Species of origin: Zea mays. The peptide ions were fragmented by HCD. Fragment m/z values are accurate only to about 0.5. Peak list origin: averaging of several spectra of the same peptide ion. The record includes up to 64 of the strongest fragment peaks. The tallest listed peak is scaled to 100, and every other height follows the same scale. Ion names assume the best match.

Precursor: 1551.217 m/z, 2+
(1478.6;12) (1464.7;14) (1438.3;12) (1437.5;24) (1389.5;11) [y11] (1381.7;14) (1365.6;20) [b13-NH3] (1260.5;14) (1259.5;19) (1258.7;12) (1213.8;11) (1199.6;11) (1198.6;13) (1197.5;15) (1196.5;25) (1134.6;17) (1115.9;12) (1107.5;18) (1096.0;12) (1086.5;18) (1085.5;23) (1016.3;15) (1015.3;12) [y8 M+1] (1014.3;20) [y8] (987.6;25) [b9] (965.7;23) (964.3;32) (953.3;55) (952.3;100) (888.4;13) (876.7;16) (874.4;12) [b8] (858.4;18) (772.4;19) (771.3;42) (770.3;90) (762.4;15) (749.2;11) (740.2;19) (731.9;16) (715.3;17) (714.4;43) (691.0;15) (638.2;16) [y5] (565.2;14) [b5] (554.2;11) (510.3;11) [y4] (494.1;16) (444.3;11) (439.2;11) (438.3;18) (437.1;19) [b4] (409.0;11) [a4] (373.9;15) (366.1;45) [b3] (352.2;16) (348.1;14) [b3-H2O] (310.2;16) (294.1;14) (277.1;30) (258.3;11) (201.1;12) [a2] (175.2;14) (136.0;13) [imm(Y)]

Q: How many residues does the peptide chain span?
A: 28 amino acid residues.

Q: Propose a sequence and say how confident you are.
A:
* IDHAKPLVISHNGASGDYPDC[Carbamidomethyl]TDQAYEK (99%)